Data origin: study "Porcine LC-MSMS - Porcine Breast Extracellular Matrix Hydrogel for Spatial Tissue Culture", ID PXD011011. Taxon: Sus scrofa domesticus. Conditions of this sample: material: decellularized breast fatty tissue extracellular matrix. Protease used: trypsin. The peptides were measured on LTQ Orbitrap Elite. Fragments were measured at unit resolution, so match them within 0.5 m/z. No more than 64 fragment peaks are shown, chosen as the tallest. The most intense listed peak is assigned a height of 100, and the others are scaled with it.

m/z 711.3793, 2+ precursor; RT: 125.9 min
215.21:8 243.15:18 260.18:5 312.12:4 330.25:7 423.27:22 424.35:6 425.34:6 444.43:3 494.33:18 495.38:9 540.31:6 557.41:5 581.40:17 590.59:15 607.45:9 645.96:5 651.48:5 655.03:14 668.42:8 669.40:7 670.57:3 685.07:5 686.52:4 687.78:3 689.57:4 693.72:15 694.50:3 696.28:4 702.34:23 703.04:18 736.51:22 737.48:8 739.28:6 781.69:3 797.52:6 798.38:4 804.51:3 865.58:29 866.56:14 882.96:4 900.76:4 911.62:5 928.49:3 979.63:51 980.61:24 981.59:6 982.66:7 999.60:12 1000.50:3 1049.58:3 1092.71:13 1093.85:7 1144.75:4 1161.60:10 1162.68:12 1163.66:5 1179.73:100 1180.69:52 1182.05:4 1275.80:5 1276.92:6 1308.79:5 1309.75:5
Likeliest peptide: IESLNEELAYLK (0.99)
PTMs: none
Formula: C64H104N14O22
Matched intensity: 81%
Cleavages seen: 11 of 11
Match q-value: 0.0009
Observed mass: 1420.744 Da
Peptide ends: one end was not made by the enzyme
Order not fixed by the main ion series: none
Peak assignments: 215.21 = a(2), 243.15 = b(2), 260.18 = y(2), 330.25 = b(3), 423.27 = y(3), 424.35 = y(3) M+1, 425.34 = b(4)-H2O, 494.33 = y(4), 540.31 = b(5)-NH3, 557.41 = b(5), 581.40 = y(10)-H2O²⁺, 590.59 = y(10)²⁺, 607.45 = y(5), 655.03 = y(11)²⁺, 668.42 = b(6)-H2O, 686.52 = b(6), 702.34 = parent-H2O²⁺, 736.51 = y(6), 737.48 = y(6) M+1, 797.52 = b(7)-H2O, 865.58 = y(7), 866.56 = y(7) M+1, 911.62 = b(8)-NH3, 928.49 = b(8), 979.63 = y(8), 980.61 = y(8) M+1, 982.66 = b(9)-NH3, 999.60 = b(9), 1000.50 = b(9) M+1, 1092.71 = y(9), 1093.85 = y(9) M+1, 1144.75 = b(10)-H2O, 1162.68 = b(10), 1163.66 = b(10) M+1, 1179.73 = y(10), 1180.69 = y(10) M+1, 1275.80 = b(11), 1308.79 = y(11), 1309.75 = y(11) M+1